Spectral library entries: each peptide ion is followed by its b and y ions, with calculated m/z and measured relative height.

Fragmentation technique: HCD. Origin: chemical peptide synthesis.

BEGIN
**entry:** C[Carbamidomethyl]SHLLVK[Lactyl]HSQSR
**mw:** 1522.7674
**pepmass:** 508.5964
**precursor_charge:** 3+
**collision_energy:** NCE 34
m/z	intensità	assegnazione
175.119	25	y1
262.151	8	y2
307.654	26	y5(2+)
390.210	16	y3
407.712	22	y6(2+)
457.246	14	y7(2+)
477.242	100	y4
513.788	19	y8(2+)
570.330	23	y9(2+)
614.300	81	y5
638.860	12	y10(2+)
682.376	10	y11(2+)
814.417	32	y6
913.485	19	y7
1026.569	18	y8
1139.653	7	y9
END

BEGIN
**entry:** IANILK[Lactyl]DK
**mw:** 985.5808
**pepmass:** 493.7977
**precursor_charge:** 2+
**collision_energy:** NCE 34
m/z	intensità	assegnazione
147.113	40	y1
185.128	65	b2
262.140	23	y2
299.171	53	b3
412.255	12	b4
462.256	92	y3
575.340	100	y4
688.424	28	y5
802.467	79	y6
873.504	76	y7
END

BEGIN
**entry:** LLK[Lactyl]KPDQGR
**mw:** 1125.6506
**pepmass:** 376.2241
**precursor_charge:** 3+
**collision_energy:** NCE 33
m/z	intensità	assegnazione
175.119	8	y1
227.175	1	b2
232.140	4	y2
286.643	3	y5(2+)
350.690	6	y6(2+)
360.199	49	y3
450.749	7	y7(2+)
475.226	8	y4
507.291	2	y8(2+)
572.279	100	y5
700.374	23	y6
900.490	3	y7
END

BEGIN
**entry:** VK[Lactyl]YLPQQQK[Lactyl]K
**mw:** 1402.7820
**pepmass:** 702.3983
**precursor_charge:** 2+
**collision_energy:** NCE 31
m/z	intensità	assegnazione
147.113	31	y1
300.192	80	b2
347.229	8	y2
414.732	7	y6(2+)
463.255	46	b3
465.258	2	b7(2+)
471.274	6	y7(2+)
475.287	6	y3
529.287	5	b8(2+)
552.806	1	y8(2+)
576.339	2	b4
603.346	8	y4
652.864	1	y9(2+)
731.405	1	y5
801.451	1	b6
828.457	100	y6
929.509	1	b7
941.541	14	y7
1104.605	36	y8
1304.721	1	y9
END

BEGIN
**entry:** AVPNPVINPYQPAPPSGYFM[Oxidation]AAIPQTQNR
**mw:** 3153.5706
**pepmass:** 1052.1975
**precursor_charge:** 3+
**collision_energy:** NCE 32
m/z	intensità	assegnazione
171.113	6	b2
175.119	28	y1
289.162	7	y2
372.193	3	y6(2+)
382.208	2	b4
417.220	2	y3
518.268	4	y4
578.330	7	b6
646.327	16	y5
691.414	11	b7
743.379	100	y6
800.383	4	y14(2+)
805.457	7	b8
848.909	2	y15(2+)
856.464	17	y7
897.436	57	y16(2+)
902.509	1	b9
927.501	4	y8
981.481	9	y18(2+)
998.538	6	y9
1065.573	2	b10
1145.573	4	y10
1193.631	11	b11
1290.684	5	b12
1292.642	1	y11
1338.666	2	y24(2+)
1361.721	7	b13
1512.726	2	y13
1555.827	2	b15
1599.758	1	y14
1696.811	1	y15
1793.864	3	y16
END

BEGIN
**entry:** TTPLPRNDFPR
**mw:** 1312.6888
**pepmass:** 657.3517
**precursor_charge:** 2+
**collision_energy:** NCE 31
m/z	intensità	assegnazione
175.119	26	y1
272.172	4	y2
300.155	42	b3
413.239	5	b4
451.236	20	y7(2+)
507.778	2	y8(2+)
534.267	5	y4
570.296	3	b10(2+)
648.310	3	y5
804.411	14	y6
901.464	100	y7
1014.548	5	y8
END